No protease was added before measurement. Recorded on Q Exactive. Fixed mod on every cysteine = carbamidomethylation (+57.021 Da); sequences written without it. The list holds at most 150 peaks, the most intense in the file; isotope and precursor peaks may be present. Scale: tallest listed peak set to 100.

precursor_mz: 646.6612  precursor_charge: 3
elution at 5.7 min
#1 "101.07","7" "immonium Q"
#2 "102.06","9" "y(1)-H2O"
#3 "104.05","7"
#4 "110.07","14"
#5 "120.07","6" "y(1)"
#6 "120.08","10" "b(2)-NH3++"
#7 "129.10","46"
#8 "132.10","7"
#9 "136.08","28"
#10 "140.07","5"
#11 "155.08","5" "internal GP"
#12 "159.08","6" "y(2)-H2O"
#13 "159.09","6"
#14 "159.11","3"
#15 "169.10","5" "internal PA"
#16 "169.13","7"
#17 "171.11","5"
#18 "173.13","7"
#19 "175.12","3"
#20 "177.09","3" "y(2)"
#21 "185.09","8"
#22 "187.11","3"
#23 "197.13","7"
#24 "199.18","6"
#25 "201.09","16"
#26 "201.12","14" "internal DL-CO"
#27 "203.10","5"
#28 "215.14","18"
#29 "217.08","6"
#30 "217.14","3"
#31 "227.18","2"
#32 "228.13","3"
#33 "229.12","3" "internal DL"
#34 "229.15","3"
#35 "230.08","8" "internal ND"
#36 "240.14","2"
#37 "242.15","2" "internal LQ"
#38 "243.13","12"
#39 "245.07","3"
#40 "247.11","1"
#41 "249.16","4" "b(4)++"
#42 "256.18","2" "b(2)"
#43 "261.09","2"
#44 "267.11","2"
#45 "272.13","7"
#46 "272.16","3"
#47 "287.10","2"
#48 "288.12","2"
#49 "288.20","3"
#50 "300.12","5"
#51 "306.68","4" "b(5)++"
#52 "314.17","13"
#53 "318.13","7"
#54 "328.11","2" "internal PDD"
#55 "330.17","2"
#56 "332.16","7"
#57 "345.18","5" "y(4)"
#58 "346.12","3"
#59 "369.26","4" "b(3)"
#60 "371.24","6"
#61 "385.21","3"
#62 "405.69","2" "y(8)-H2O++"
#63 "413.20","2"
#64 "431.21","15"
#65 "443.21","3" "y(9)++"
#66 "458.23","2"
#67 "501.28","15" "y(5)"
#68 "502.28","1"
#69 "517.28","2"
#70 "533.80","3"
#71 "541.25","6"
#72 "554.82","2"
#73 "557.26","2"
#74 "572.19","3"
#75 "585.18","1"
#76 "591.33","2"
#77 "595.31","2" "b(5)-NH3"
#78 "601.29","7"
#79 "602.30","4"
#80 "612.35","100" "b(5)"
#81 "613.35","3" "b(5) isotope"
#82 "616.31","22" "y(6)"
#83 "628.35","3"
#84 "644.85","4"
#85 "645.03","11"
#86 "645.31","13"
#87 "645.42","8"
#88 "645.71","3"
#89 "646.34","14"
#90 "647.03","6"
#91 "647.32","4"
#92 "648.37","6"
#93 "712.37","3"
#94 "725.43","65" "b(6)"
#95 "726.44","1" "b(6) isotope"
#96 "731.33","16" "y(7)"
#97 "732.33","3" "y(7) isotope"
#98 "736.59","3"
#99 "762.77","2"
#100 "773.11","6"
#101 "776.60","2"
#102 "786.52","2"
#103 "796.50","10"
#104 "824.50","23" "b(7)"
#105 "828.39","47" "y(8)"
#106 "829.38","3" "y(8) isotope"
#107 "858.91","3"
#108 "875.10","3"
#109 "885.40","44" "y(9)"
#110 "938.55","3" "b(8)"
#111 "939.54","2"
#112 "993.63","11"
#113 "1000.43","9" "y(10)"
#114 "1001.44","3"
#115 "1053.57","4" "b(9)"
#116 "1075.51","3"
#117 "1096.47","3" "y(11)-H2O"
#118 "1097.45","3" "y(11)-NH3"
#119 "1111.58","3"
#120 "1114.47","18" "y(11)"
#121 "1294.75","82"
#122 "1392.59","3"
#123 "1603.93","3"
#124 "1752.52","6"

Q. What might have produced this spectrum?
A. RVLQDLVNDGPDDRPAGT
Confidence in the match: very strong, 99%

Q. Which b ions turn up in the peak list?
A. b2, b3, b4, b5, b6, b7, b8 and b9.

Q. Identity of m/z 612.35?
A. Peak at m/z 612.35, assigned b(5): the first 5 residues (RVLQD), charge 1+.

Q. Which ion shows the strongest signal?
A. The peak at m/z 612.35 is b(5): the first 5 residues (RVLQD), charge 1+.

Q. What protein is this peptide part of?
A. PDZ and LIM domain protein 3 (Pdlim3, O70209), residues 206 to 223.